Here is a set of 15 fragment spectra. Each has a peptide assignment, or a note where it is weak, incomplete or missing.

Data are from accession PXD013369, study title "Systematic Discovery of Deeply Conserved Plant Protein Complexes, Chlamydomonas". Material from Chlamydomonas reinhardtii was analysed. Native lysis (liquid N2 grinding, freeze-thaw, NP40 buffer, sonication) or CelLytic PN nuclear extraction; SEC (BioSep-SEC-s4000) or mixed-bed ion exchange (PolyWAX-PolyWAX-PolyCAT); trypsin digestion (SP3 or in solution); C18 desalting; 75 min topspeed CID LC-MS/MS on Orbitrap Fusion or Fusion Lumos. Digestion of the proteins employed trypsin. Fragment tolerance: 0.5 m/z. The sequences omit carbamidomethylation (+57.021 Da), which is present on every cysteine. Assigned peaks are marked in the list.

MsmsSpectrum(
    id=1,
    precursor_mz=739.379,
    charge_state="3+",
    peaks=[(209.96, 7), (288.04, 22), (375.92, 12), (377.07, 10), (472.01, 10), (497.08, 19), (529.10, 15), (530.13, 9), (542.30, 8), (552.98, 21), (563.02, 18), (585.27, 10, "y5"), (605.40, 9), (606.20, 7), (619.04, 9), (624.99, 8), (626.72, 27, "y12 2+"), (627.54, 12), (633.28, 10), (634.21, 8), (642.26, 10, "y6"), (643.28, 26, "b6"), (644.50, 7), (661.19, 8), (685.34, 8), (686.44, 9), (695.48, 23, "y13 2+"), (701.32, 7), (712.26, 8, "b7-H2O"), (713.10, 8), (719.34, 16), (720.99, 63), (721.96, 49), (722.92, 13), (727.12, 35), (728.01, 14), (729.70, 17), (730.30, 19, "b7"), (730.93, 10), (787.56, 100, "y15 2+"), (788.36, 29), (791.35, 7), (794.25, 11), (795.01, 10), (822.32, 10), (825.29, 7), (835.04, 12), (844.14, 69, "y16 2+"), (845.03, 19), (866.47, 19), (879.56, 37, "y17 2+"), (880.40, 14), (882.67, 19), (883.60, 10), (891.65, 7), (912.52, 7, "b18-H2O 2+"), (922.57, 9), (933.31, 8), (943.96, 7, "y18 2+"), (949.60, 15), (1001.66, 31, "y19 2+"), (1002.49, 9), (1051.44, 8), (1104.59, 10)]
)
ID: VDDEALSPHPPTTDVGPLTVR
Assignment confidence: confident
Modifications: none | Calculated mass: 2215.1121 Da | Matched intensity: 34% | Protein match: Large ribosomal subunit protein uL4m (CHLRE_12g520400v5, A0A2K3D422) | Species: Chlamydomonas reinhardtii

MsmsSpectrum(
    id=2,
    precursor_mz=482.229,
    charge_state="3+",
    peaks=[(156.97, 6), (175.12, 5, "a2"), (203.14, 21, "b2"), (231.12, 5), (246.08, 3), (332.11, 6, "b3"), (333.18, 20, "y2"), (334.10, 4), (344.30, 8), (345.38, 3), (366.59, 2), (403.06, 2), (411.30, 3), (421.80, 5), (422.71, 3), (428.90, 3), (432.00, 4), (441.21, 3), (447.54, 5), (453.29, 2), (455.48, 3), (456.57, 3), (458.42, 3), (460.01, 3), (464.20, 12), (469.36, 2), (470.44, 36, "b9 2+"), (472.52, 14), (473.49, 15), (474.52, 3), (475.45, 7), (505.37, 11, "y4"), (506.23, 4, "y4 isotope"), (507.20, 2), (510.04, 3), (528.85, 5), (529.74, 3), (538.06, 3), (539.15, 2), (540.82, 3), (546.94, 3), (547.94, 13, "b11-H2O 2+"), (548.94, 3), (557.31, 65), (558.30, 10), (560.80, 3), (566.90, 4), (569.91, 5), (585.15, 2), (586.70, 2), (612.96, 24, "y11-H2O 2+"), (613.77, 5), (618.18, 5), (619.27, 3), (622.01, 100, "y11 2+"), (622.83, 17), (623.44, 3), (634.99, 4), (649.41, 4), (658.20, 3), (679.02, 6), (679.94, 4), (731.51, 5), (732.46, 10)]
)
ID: SDEGTIVHTGDWK
Assignment confidence: confident
Modifications: none | Calculated mass: 1443.6630 Da | Matched intensity: 44% | Protein match: Chloroplast RNase J variant 1 (RNJ1, B2YFW5) | Species: Chlamydomonas reinhardtii

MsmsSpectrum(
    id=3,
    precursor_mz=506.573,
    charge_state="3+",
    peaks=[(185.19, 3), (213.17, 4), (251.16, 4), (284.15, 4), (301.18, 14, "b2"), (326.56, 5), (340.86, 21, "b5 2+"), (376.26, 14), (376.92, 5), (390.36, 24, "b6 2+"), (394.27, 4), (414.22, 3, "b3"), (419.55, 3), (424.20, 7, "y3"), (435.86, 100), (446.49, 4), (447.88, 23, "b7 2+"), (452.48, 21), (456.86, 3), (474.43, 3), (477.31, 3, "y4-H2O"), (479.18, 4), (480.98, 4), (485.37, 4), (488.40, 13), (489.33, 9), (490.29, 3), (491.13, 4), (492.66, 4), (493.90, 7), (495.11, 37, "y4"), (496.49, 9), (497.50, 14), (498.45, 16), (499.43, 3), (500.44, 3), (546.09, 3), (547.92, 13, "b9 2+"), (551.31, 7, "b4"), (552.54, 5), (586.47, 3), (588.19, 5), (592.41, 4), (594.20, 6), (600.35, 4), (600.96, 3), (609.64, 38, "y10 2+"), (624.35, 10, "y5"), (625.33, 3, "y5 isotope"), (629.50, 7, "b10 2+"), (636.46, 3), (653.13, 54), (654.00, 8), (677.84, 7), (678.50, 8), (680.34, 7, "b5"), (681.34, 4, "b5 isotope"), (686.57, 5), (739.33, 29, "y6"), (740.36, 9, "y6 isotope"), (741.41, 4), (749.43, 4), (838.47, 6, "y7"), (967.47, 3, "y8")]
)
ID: YHLHEVDEAYNK
Assignment confidence: confident
Modifications: none | Calculated mass: 1516.6947 Da | Matched intensity: 40% | Protein match: Fe-assimilating protein 1 (h43, Q9LD42) | Species: Chlamydomonas reinhardtii

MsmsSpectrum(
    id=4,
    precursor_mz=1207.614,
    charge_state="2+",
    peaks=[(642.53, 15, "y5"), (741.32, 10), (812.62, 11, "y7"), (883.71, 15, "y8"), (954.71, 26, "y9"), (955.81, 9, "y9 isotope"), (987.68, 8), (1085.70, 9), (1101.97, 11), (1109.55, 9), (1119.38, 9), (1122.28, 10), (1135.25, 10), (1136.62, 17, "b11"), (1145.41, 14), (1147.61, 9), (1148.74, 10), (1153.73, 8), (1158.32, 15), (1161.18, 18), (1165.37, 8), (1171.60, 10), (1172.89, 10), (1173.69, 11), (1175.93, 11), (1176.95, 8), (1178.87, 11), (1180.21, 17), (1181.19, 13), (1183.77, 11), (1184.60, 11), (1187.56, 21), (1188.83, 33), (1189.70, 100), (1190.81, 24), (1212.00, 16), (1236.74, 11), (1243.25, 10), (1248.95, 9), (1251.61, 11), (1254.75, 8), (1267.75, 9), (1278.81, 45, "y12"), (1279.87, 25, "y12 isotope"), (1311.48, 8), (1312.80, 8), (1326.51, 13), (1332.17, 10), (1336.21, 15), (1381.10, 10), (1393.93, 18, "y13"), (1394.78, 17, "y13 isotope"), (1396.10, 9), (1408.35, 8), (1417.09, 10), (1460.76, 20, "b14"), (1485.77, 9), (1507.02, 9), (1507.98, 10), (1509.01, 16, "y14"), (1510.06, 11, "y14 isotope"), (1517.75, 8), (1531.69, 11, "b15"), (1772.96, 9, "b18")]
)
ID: ADEGAFSDLDDPQVAAAVLQLIR
Assignment confidence: fairly confident
Modifications: none | Calculated mass: 2413.2125 Da | Matched intensity: 29% | Protein match: Uncharacterized protein (CHLRE_16g679164v5, A8JBC2) | Species: Chlamydomonas reinhardtii

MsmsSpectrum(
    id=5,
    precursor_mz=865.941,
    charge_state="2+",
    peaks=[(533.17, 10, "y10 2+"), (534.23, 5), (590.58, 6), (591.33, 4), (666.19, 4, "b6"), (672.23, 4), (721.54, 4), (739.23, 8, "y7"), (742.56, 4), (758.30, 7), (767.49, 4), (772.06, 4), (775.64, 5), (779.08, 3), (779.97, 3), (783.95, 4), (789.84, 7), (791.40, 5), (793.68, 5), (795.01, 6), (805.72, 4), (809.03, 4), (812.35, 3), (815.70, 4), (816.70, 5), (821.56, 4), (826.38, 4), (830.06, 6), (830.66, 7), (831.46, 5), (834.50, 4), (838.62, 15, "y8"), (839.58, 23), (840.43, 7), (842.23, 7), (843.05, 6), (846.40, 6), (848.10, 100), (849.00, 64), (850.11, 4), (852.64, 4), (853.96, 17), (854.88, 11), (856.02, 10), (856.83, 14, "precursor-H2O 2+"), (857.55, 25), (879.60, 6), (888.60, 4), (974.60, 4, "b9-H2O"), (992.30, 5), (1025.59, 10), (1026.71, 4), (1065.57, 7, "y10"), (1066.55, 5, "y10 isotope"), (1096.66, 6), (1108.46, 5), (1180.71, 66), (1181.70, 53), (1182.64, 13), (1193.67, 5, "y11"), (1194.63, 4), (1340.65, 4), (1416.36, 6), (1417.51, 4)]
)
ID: FTAAFQNIVDSYGVAK
Assignment confidence: fairly confident
Modifications: none | Calculated mass: 1729.8675 Da | Matched intensity: 11% | Protein match: V-type proton ATPase subunit a (CHLRE_09g402500v5, A8J1K0) | Species: Chlamydomonas reinhardtii

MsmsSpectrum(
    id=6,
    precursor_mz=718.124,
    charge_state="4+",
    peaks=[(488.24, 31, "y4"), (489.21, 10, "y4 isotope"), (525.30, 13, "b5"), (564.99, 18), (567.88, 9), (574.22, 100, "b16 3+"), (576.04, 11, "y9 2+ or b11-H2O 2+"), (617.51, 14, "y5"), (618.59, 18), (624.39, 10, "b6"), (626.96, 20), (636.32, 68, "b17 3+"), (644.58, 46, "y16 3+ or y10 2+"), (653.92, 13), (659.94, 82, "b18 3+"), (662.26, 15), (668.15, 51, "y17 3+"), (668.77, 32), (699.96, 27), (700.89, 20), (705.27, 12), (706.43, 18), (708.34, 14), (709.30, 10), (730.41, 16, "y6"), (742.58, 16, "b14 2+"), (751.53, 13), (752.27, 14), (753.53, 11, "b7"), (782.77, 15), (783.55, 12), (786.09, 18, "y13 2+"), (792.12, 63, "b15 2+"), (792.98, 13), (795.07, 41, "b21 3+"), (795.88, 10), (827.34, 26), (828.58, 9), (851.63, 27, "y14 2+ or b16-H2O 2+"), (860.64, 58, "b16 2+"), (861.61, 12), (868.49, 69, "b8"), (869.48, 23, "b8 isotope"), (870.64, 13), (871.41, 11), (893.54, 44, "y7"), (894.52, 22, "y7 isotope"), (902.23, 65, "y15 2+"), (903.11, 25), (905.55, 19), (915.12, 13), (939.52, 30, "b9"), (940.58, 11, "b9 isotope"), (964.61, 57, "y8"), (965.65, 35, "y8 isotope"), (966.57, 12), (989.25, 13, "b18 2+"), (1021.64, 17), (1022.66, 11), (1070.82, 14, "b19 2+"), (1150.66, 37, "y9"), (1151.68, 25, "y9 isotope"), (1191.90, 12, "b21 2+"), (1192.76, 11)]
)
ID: RPAAEVEDAKTMIAVHWAYLEPMLK
Assignment confidence: confident
Modifications: none | Calculated mass: 2868.4666 Da | Matched intensity: 70% | Protein match: Fe-assimilating protein 1 (h43, Q9LD42) | Species: Chlamydomonas reinhardtii

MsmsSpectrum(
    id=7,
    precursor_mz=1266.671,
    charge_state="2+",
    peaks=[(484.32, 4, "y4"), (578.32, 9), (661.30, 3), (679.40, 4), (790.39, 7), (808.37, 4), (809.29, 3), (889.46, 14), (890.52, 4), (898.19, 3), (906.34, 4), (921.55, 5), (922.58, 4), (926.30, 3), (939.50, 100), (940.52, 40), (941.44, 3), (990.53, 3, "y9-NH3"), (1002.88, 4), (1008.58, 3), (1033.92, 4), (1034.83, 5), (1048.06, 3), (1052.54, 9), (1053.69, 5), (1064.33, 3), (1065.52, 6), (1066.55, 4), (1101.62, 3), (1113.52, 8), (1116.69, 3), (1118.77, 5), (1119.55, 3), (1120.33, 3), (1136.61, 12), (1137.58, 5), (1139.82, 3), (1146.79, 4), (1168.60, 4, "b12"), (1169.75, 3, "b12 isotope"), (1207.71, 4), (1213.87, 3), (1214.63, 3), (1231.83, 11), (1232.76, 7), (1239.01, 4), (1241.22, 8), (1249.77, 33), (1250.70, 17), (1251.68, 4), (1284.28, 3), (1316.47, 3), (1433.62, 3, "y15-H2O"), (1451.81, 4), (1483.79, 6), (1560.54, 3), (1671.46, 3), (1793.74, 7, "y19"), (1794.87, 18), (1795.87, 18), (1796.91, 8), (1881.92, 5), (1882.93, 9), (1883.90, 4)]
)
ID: LQLLALSPGTSSSAAAGSSFSDPVLR
Assignment confidence: tentative

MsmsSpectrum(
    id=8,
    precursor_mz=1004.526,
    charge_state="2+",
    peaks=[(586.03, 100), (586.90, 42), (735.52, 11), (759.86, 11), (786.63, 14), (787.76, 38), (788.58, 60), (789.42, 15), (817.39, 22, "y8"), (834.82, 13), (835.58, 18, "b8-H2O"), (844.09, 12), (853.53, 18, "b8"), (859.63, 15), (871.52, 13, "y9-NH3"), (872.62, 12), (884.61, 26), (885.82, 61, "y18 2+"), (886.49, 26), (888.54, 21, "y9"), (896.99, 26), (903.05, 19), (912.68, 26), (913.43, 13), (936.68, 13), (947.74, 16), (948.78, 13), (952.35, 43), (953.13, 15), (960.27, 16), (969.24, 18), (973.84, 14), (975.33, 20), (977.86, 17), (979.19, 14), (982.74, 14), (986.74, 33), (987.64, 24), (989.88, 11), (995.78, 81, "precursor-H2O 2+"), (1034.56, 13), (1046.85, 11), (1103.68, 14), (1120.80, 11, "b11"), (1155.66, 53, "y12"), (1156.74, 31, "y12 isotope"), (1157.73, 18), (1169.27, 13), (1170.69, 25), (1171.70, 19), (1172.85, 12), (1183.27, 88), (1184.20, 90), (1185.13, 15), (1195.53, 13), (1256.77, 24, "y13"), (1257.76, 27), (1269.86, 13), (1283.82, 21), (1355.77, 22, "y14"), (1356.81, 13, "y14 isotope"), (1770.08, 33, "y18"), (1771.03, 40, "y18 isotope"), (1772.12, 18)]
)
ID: HTPGFIVTPAVAGPNDTVSK
Assignment confidence: fairly confident
Modifications: none | Calculated mass: 2007.0425 Da | Matched intensity: 28% | Protein match: Inosine-5'-monophosphate dehydrogenase (CHLRE_14g614300v5, A8JAP7) | Species: Chlamydomonas reinhardtii

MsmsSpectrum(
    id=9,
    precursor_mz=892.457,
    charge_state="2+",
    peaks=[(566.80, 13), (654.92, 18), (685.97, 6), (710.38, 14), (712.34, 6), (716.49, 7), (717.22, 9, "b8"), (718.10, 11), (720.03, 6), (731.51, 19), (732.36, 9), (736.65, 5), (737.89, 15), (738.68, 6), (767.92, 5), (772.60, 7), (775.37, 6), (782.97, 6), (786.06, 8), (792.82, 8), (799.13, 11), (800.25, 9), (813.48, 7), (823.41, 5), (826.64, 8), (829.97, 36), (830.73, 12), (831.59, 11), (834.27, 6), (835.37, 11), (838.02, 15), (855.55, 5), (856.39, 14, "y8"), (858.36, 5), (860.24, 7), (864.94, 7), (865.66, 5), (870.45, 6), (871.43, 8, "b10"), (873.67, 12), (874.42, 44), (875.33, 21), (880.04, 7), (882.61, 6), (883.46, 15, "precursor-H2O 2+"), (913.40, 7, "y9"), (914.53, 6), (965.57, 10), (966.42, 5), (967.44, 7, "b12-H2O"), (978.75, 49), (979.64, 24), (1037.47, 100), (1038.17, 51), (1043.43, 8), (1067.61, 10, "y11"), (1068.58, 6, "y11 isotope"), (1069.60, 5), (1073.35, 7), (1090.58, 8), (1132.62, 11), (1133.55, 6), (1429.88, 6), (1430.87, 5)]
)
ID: ALGSDTGDGPGGPELVTIK
Assignment confidence: fairly confident
Modifications: none | Calculated mass: 1782.9000 Da | Matched intensity: 9% | Protein match: Cilia- and flagella-associated protein 43 (CHLRE_16g691440v5, A0A2K3CWA0) | Species: Chlamydomonas reinhardtii

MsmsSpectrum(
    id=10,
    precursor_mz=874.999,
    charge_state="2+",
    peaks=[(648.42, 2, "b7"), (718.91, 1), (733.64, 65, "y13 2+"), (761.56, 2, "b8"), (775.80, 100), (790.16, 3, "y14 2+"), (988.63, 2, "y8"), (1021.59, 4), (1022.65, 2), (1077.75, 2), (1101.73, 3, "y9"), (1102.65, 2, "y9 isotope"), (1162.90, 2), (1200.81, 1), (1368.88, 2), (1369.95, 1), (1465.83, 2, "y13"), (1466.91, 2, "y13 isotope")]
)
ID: GLLPPAVLSQEVQLER
Assignment confidence: fairly confident
Modifications: none | Calculated mass: 1747.9832 Da | Matched intensity: 42% | Protein match: Uncharacterized protein (CHLRE_06g251400v5, A8HYN3) | Species: Chlamydomonas reinhardtii

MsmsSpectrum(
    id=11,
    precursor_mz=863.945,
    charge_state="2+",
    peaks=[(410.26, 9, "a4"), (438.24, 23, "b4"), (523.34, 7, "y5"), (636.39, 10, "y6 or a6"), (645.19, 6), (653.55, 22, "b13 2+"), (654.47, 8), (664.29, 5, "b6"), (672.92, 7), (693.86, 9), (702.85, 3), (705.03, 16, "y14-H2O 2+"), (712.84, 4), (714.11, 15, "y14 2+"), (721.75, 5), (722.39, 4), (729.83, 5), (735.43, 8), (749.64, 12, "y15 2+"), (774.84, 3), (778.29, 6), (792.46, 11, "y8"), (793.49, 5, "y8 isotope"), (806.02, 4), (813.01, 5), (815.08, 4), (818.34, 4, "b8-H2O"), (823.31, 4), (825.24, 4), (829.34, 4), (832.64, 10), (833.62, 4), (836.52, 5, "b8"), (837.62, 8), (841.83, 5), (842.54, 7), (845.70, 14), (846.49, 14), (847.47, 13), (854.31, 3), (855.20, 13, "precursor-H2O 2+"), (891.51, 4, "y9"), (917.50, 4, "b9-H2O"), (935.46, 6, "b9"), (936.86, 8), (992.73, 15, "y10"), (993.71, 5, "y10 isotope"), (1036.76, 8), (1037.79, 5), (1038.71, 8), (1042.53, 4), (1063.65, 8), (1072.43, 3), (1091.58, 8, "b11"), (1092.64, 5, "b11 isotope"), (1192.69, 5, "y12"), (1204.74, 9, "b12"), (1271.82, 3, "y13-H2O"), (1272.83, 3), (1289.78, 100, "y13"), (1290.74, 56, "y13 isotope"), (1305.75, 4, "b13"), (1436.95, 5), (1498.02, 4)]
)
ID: TQAHPEATVGVLTMSGK
Assignment confidence: confident
Modifications: none | Calculated mass: 1725.8720 Da | Matched intensity: 63% | Protein match: 26S proteasome non-ATPase regulatory subunit 4 homolog (CHLRE_16g663500v5, A0A2K3CTP8) | Species: Chlamydomonas reinhardtii

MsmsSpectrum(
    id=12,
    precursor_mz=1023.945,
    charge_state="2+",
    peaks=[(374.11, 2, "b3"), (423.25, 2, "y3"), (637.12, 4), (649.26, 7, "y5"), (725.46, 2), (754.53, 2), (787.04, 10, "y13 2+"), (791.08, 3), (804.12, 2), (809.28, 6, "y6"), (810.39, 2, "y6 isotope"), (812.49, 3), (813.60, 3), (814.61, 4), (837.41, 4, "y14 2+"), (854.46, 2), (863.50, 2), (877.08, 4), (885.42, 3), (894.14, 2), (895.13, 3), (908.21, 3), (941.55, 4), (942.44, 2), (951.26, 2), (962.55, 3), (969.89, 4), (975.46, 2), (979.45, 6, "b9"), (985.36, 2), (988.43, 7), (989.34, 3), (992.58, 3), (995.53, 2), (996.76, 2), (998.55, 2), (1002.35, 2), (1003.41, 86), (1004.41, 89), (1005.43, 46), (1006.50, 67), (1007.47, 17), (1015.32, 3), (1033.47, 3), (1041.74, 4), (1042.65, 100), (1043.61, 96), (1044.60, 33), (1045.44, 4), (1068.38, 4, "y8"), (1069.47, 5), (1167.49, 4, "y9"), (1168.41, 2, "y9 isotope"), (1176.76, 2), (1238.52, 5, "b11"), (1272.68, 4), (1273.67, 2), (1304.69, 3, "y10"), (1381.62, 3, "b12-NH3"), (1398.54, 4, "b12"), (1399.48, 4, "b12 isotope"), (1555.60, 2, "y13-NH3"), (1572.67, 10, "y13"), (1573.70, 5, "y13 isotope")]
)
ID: CVNTPGNHVCVCPEFEK
Assignment confidence: fairly confident
Modifications: only the fixed ones | Calculated mass: 2045.8758 Da | Matched intensity: 12% | Protein match: EGF-like domain-containing protein (CHLRE_12g489300v5, A0A2K3D287) | Species: Chlamydomonas reinhardtii

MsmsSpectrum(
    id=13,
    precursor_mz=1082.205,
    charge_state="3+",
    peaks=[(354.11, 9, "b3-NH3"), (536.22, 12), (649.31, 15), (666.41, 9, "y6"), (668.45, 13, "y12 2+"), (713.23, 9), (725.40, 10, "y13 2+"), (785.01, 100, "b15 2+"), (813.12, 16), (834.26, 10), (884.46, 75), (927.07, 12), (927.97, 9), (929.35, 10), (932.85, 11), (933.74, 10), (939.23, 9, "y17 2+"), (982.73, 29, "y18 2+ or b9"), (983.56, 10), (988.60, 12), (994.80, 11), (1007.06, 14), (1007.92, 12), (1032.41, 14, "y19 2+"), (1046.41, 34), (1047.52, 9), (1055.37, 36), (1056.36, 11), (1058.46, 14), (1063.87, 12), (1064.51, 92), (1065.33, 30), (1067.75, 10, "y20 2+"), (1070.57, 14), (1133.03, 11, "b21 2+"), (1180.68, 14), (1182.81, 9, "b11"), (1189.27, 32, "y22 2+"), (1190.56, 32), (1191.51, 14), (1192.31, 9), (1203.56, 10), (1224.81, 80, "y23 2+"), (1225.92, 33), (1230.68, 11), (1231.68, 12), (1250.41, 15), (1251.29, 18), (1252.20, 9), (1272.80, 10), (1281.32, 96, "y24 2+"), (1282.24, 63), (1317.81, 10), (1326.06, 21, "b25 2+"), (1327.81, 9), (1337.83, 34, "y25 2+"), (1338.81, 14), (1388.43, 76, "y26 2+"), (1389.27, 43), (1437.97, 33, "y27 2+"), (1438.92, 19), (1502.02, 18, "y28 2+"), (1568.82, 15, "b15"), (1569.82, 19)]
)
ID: QNQVTILANEAVSAENINPEEAKDAFETAK
Assignment confidence: confident
Modifications: none | Calculated mass: 3243.5895 Da | Matched intensity: 42% | Protein match: ATP synthase epsilon chain, chloroplastic (atpE, P07891) | Species: Chlamydomonas reinhardtii

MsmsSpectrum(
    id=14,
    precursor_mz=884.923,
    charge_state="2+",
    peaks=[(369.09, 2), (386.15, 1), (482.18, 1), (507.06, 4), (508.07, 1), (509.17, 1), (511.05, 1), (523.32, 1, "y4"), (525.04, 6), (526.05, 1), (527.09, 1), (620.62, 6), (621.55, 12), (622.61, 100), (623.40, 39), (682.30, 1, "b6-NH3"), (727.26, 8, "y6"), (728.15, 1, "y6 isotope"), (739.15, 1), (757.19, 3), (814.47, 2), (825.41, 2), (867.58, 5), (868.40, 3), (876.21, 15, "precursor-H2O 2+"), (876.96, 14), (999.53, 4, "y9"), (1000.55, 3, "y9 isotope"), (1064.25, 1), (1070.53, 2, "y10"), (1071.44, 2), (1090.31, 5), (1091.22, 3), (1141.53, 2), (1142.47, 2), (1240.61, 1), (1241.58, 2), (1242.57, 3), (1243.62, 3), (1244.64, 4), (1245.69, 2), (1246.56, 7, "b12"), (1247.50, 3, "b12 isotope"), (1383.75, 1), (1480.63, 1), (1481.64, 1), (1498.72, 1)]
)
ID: QEQLEAAGQSGFHNPR
Assignment confidence: fairly confident
Modifications: none | Calculated mass: 1767.8289 Da | Matched intensity: 16% | Protein match: Uncharacterized protein (CHLRE_03g148300v5, A0A2K3DVI2) | Species: Chlamydomonas reinhardtii

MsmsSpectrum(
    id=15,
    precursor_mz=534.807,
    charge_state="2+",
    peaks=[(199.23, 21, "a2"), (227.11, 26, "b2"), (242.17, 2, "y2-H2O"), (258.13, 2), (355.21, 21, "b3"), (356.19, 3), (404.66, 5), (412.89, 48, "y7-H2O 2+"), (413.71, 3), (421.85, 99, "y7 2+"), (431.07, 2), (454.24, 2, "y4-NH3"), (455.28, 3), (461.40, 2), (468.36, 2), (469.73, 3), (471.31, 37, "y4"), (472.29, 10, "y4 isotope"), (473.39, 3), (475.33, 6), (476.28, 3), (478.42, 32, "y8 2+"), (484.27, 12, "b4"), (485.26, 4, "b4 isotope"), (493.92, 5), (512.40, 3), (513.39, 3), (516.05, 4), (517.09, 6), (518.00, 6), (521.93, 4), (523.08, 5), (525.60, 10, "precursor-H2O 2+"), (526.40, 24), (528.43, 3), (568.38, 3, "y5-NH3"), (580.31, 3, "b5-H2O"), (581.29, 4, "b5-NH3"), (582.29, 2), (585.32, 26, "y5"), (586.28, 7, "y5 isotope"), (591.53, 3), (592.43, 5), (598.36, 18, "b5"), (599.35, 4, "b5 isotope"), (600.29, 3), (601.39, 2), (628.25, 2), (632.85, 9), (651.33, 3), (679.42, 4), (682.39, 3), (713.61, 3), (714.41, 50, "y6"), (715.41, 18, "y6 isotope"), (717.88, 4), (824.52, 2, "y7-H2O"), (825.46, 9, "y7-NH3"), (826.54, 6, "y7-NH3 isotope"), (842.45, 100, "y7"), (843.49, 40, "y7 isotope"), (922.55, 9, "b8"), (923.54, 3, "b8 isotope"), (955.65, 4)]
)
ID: ILQENPNLK
Assignment confidence: confident
Modifications: none | Calculated mass: 1067.5975 Da | Matched intensity: 81% | Protein match: Eukaryotic translation initiation factor 3 subunit C (CHLRE_04g217550v5, A0A2K3DTD5) | Species: Chlamydomonas reinhardtii